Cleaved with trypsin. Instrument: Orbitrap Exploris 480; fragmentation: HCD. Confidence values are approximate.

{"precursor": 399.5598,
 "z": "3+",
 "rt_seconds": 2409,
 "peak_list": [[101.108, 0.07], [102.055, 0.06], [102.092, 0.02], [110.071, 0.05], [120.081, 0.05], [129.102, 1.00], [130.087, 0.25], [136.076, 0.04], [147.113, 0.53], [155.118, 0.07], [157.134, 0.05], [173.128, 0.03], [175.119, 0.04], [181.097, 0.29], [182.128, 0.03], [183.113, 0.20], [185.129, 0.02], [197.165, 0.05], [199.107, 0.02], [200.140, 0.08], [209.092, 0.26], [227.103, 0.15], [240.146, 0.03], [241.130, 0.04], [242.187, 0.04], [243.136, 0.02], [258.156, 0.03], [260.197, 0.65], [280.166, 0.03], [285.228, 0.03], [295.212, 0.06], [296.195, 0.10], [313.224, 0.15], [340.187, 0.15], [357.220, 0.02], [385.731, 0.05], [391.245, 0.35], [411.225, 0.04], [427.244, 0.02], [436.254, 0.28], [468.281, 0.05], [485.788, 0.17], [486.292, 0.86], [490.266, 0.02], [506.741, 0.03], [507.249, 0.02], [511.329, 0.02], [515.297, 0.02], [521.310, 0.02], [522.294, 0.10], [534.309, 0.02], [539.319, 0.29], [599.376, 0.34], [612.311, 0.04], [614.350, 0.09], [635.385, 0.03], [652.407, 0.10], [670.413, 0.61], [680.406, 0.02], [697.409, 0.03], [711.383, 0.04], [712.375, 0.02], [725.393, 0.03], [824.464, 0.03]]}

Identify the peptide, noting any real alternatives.
EPVTRPEQLK 99%

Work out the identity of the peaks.
101.108 imm K
102.055 a1
129.102 y1-18
130.087 y1-17
147.113 y1
199.107 a2
209.092 b2-18
227.103 b2
242.187 y2-18
260.197 y2
385.731 y6(2+)
427.244 y7-18(2+)
436.254 y7(2+)
485.788 y8(2+)
534.309 y9(2+)
614.350 y5
Another precursor seems to contribute: KAIPELK, 2+, precursor 399.76. Ions: b2 200.140, b3 313.224, y4 486.292, b5 539.319, y5 599.376, b6 652.407, y6 670.413